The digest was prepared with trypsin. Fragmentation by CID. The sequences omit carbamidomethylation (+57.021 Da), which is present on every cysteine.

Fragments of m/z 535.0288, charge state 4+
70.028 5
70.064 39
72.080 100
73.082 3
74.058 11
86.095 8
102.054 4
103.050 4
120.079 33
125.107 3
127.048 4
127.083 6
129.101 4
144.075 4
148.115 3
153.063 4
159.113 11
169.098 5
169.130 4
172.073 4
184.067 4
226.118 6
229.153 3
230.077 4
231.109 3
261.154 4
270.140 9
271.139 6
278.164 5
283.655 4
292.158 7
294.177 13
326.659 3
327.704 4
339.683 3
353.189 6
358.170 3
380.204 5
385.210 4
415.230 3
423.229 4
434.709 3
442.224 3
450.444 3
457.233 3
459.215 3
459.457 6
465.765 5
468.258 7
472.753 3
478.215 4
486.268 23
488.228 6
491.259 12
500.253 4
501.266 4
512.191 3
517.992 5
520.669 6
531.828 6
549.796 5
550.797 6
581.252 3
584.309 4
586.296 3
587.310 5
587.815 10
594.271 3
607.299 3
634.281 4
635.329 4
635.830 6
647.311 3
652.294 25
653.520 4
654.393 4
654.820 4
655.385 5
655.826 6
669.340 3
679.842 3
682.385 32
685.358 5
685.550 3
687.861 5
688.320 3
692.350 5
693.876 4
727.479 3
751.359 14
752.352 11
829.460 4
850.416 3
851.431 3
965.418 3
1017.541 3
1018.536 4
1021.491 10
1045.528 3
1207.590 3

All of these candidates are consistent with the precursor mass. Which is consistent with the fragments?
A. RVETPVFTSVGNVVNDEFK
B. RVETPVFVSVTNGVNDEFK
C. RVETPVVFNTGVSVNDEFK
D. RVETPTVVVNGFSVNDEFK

Best fit: A

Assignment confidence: 99%
Ions assigned: imm(P) (70.064) | imm(V) (72.080) | imm(V) iso1 (73.082) | imm(E) (102.054) | b2-17^2+ (120.079) | y1-18 (129.101) | internal ND (230.077) | internal VGN (271.139) | b5-17^2+ (283.655) | b5^2+ (292.158) | y2 (294.177) | internal SVGN (358.170) | b7^2+ (415.230) | y3 (423.229) | b8-17^2+ (457.233) | b4-18 (468.258) | b4 (486.268) | b10-18^2+ (549.796) | b11^2+ (587.310) | y5-18 (634.281) | b12-18^2+ (635.329) | b12-17^2+ (635.830) | y5 (652.294) | a6 (654.393) | y12^2+ (654.820) | b6 (682.385) | b13-17^2+ (685.358) | b13^2+ (693.876) | y6 (751.359) | b7 (829.460) | y7 (850.416) | b9 (1017.541) | b9 iso1 (1018.536) | y9 (1021.491) | y11 (1207.590)